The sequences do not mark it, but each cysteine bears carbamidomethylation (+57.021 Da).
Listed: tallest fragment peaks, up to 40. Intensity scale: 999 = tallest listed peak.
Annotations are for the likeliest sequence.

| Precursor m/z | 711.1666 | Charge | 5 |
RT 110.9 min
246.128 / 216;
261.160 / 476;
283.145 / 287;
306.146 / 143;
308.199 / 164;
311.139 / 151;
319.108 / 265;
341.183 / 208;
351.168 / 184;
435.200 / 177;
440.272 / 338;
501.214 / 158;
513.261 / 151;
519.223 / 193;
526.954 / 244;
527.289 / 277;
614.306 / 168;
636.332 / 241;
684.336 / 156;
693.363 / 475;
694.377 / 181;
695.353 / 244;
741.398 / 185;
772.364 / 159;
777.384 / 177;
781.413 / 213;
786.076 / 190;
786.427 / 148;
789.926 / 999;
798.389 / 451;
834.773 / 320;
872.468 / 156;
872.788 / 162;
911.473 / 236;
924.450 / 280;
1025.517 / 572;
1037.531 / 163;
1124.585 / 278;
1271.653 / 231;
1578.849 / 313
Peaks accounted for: 440.272 -> y(3)+ +HKR | 684.336 -> y(5)+ +ED | 798.389 -> y(6)+ +N | 911.473 -> y(7)+ +L | 1025.517 -> y(8)+ +N | 513.261 -> y(8)++ | 1124.585 -> y(9)+ +V | 1271.653 -> y(10)+ +F | 636.332 -> y(10)++ | 741.398 -> y(12)++ +PI | 1578.849 -> y(13)+ +P | 789.926 -> y(13)++ | 526.954 -> y(13)+++ | 834.773 -> y(20)+++ | 872.468 -> y(21)+++ +L | 519.223 -> b(5)+ | 781.413 -> y(13)-NH3++ | 341.183 -> b(4)-H2O+ | 501.214 -> b(5)-H2O+ | 614.306 -> b(6)-H2O+ | 772.364 -> b(8)-H2O+ | 261.160 -> internal FL | 283.145 -> internal FY-CO | 306.146 -> internal SAF | 308.199 -> internal PPI | 311.139 -> internal FY | 319.108 -> internal SAC | 527.289 -> y(13)+++ 13C
Possible identities:
1) TVSACLSAFLFYEQEKVPPIFVNLNEDHKR: 0.90
Modified residues: only the fixed ones
Molecular formula: C162H247N41O47S
Mass error: +1.3 ppm
Intensity explained: 75%
Bonds covered: 12 of 29
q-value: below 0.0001
Protein: NAD(P)-binding domain-containing protein (A0A8R2R8H8)
Residues: 103-132
Taxon: Bombyx mori
Measured neutral mass: 3550.797 Da
Order not shown by the fragments: T1-C5, L6-F9, F11-V17, P19-I20, E26-D27, H28-R30

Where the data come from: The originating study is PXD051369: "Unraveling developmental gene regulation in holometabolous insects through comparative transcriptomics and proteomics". This sample is of Bombyx mori origin. Recorded for this sample: material: whole animal; time: pupa, day 3 post-pupation; stage: pupa. Digest: trypsin. MS/MS on Orbitrap Exploris 480, fragmentation by HCD.